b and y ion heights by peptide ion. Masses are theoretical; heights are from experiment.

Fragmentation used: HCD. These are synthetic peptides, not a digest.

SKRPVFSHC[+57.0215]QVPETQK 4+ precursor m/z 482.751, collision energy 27
m=147.1128 h=77 <y1>; m=216.1343 h=7 <b2>; m=275.1714 h=18 <y2>; m=284.6819 h=14 <b5^2+>; m=301.6609 h=271 <y5^2+>
m=313.8435 h=10 <b8^3+>; m=351.1951 h=8 <y6^2+>; m=358.2161 h=9 <b6^2+>; m=367.1870 h=30 <b9^3+>; m=372.2354 h=14 <b3>
m=376.2191 h=100 <y3>; m=409.8732 h=553 <b10^3+>; m=442.8960 h=108 <b11^3+>; m=470.2616 h=134 <b8^2+>; m=475.2469 h=16 <b12^3+>
m=495.2397 h=47 <y8^2+>; m=505.2617 h=70 <y4>; m=519.5891 h=8 <y13^3+>; m=550.2769 h=142 <b9^2+>; m=551.9437 h=17 <b14^3+>
m=568.3566 h=6 <b5>; m=571.6227 h=50 <y14^3+>; m=602.3144 h=999 <y5>; m=607.2852 h=10 <y10^2+>; m=614.3062 h=729 <b10^2+>
m=663.8404 h=323 <b11^2+>; m=680.8193 h=16 <y11^2+>; m=701.3828 h=50 <y6>; m=776.8881 h=42 <b13^2+>; m=778.8799 h=10 <y13^2+>
m=827.4119 h=15 <b14^2+>; m=829.4414 h=7 <y7>; m=939.5159 h=8 <b8>

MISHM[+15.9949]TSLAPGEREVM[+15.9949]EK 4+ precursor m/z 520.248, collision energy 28
m=147.1128 h=102 <y1>; m=245.1318 h=98 <b2>; m=276.1554 h=17 <y2>; m=308.6327 h=15 <b5^2+>; m=359.1566 h=17 <b6^2+>
m=364.1781 h=139 <y9^3+>; m=402.6726 h=15 <b7^2+>; m=469.2228 h=23 <b4>; m=497.2371 h=18 <y8^2+>; m=537.2568 h=66 <y14^3+>
m=545.7635 h=765 <y9^2+>; m=581.2820 h=347 <y10^2+>; m=582.9432 h=247 <y15^3+>; m=611.9539 h=999 <y16^3+>; m=637.8241 h=306 <y11^2+>
m=649.6485 h=679 <y17^3+>; m=681.3401 h=155 <y12^2+>; m=731.8640 h=216 <y13^2+>; m=804.3379 h=82 <b7>; m=805.3817 h=222 <y14^2+>
m=917.4219 h=55 <b8>; m=917.4271 h=55 <y16^2+>; m=1090.5198 h=49 <y9>

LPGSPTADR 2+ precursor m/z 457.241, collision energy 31
m=175.1190 h=155 <y1>; m=211.1441 h=83 <b2>; m=268.1656 h=28 <b3>; m=280.1454 h=52 <y5^2+>; m=323.6614 h=32 <y6^2+>
m=355.1976 h=61 <b4>; m=361.1830 h=19 <y3>; m=400.6985 h=999 <y8^2+>; m=462.2307 h=31 <y4>; m=559.2834 h=303 <y5>
m=646.3155 h=86 <y6>; m=703.3369 h=430 <y7>; m=800.3897 h=193 <y8>

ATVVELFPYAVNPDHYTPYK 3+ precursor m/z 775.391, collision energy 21
m=147.1128 h=99 <y1>; m=173.0921 h=116 <b2>; m=272.1605 h=197 <b3>; m=371.2289 h=248 <b4>; m=407.2289 h=86 <y3>
m=500.2715 h=144 <b5>; m=510.7429 h=51 <y8^2+>; m=613.3555 h=143 <b6>; m=760.4240 h=70 <b7>; m=782.8752 h=999 <y13^2+>
m=856.4094 h=811 <y14^2+>; m=912.9514 h=444 <y15^2+>; m=977.4727 h=798 <y16^2+>; m=1027.0070 h=657 <y17^2+>; m=1076.5411 h=156 <y18^2+>

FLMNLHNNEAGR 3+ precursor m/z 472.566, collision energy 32
m=175.1190 h=79 <y1>; m=232.1404 h=66 <y2>; m=261.1598 h=220 <b2>; m=303.1775 h=202 <y3>; m=399.1861 h=746 <y7^2+>
m=432.2201 h=96 <y4>; m=455.7281 h=243 <y8^2+>; m=512.7496 h=331 <y9^2+>; m=546.2631 h=234 <y5>; m=578.2698 h=999 <y10^2+>
m=634.8118 h=342 <y11^2+>; m=660.3060 h=842 <y6>; m=797.3649 h=644 <y7>; m=910.4490 h=151 <y8>; m=1024.4918 h=136 <y9>

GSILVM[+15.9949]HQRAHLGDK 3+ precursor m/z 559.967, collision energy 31
m=145.0608 h=38 <b2>; m=147.1128 h=347 <y1>; m=258.1448 h=170 <b3>; m=319.1612 h=155 <y3>; m=371.2289 h=70 <b4>
m=432.2453 h=49 <y4>; m=531.2836 h=168 <y9^2+>; m=604.8013 h=330 <y10^2+>; m=654.3355 h=879 <y11^2+>; m=710.8775 h=999 <y12^2+>
m=767.4196 h=234 <y13^2+>

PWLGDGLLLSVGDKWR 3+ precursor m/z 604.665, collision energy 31
m=175.1190 h=81 <y1>; m=245.1503 h=35 <y3^2+>; m=284.1393 h=660 <b2>; m=302.6637 h=21 <y4^2+>; m=331.1745 h=65 <y5^2+>
m=361.1983 h=63 <y2>; m=380.7086 h=87 <y6^2+>; m=397.2234 h=135 <b3>; m=424.2247 h=185 <y7^2+>; m=454.2449 h=38 <b4>
m=480.7667 h=168 <y8^2+>; m=489.2932 h=216 <y3>; m=537.3087 h=102 <y9^2+>; m=569.2719 h=77 <b5>; m=593.8508 h=40 <y10^2+>
m=604.3202 h=188 <y4>; m=622.3615 h=194 <y11^2+>; m=626.2933 h=107 <b6>; m=661.3416 h=618 <y5>; m=679.8750 h=80 <y12^2+>
m=708.3857 h=550 <y13^2+>; m=739.3774 h=347 <b7>; m=760.4100 h=304 <y6>; m=764.9277 h=999 <y14^2+>; m=847.4421 h=981 <y7>
m=852.4614 h=261 <b8>; m=857.9674 h=326 <y15^2+>; m=960.5261 h=552 <y8>; m=965.5455 h=26 <b9>; m=1052.5775 h=16 <b10>
m=1073.6102 h=242 <y9>; m=1186.6942 h=24 <y10>; m=1243.7157 h=29 <y11>; m=1323.6943 h=15 <b13>; m=1415.7642 h=48 <y13>
m=1528.8481 h=12 <y14>

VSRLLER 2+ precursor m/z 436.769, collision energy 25
m=175.1190 h=935 <y1>; m=187.1077 h=95 <b2>; m=304.1616 h=33 <y2>; m=343.2088 h=161 <b3>; m=343.7190 h=25 <y5^2+>
m=387.2350 h=68 <y6^2+>; m=417.2456 h=82 <y3>; m=530.3297 h=240 <y4>; m=569.3770 h=158 <b5>; m=698.4196 h=999 <b6>

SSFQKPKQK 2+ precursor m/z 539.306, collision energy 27
m=147.1128 h=477 <y1>; m=175.0713 h=158 <b2>; m=275.1714 h=166 <y2>; m=322.1397 h=94 <b3>; m=450.1983 h=306 <b4>
m=452.2742 h=815 <y7^2+>; m=466.2534 h=185 <b8^2+>; m=495.7902 h=411 <y8^2+>; m=500.3191 h=999 <y4>; m=578.2933 h=146 <b5>
m=628.4141 h=612 <y5>; m=756.4727 h=422 <y6>; m=803.4410 h=224 <b7>; m=903.5411 h=294 <y7>; m=931.4996 h=326 <b8>

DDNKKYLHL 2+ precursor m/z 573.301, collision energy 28
m=132.1019 h=44 <y1>; m=231.0612 h=63 <b2>; m=269.1608 h=342 <y2>; m=345.1041 h=31 <b3>; m=382.2449 h=54 <y3>
m=401.2527 h=17 <y6^2+>; m=458.2742 h=432 <y7^2+>; m=473.1991 h=20 <b4>; m=507.7538 h=999 <b8^2+>; m=515.7877 h=239 <y8^2+>
m=545.3082 h=120 <y4>; m=601.2940 h=47 <b5>; m=673.4032 h=196 <y5>; m=764.3574 h=52 <b6>; m=801.4981 h=51 <y6>
m=877.4414 h=127 <b7>; m=915.5411 h=20 <y7>

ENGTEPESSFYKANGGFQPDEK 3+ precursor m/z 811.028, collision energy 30
m=147.1128 h=208 <y1>; m=244.0928 h=152 <b2>; m=276.1554 h=339 <y2>; m=301.1143 h=77 <b3>; m=402.1619 h=92 <b4>
m=488.2351 h=999 <y4>; m=616.2937 h=95 <y5>; m=794.3755 h=173 <y14^2+>; m=820.3835 h=104 <y7>; m=837.8915 h=188 <y15^2+>
m=877.4050 h=152 <y8>; m=950.9392 h=674 <y17^2+>; m=991.4479 h=165 <y9>; m=1062.4851 h=233 <y10>; m=1190.5801 h=149 <y11>

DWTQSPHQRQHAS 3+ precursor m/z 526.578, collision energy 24
m=106.0499 h=14 <y1>; m=302.1135 h=203 <b2>; m=403.1612 h=30 <b3>; m=426.6854 h=14 <b7^2+>; m=432.2152 h=10 <y7^2+>
m=480.7415 h=53 <y8^2+>; m=524.2576 h=124 <y9^2+>; m=588.2869 h=164 <y10^2+>; m=638.8107 h=999 <y11^2+>; m=701.3240 h=13 <b11^2+>
m=736.8425 h=23 <b12^2+>